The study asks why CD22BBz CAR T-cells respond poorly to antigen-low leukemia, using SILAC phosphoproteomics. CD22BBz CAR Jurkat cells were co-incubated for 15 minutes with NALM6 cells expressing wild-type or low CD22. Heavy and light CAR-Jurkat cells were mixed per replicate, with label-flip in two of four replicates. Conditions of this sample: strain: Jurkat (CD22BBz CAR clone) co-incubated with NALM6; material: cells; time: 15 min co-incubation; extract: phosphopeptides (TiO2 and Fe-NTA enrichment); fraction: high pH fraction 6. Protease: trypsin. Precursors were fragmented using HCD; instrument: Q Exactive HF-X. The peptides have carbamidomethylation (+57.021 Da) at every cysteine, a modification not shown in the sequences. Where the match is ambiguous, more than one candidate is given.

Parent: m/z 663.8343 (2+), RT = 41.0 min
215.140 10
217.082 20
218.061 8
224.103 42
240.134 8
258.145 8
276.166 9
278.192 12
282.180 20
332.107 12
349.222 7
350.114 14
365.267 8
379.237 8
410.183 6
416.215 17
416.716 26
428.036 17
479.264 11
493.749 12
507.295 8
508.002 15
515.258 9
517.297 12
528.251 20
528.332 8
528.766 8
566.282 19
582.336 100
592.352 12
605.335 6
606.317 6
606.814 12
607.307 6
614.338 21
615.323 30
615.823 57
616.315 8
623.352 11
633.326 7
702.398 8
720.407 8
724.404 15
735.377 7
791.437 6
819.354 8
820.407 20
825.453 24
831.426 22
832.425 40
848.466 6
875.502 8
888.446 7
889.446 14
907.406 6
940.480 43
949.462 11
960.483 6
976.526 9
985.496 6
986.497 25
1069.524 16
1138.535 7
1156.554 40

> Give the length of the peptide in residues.
12 residues in total.

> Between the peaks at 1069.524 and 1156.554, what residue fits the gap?
Here the gap is 87.030, a match for serine (S) with its residue mass of 87.032.

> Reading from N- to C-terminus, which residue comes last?
Lysine, K.

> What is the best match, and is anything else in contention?
GLSEDTTEETLK(+4.03)
Confidence: confident

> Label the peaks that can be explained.
240.134 [b3-H2O]; 258.145 [b3]; 365.267 [y3]; 623.352 [y5]; 724.404 [y6]; 825.453 [y7]; 940.480 [y8]; 1069.524 [y9]; 1138.535 [y10-H2O]; 1156.554 [y10]

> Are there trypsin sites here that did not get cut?
There are none.

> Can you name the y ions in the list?
y3, y5, y6, y7, y8, y9 and y10.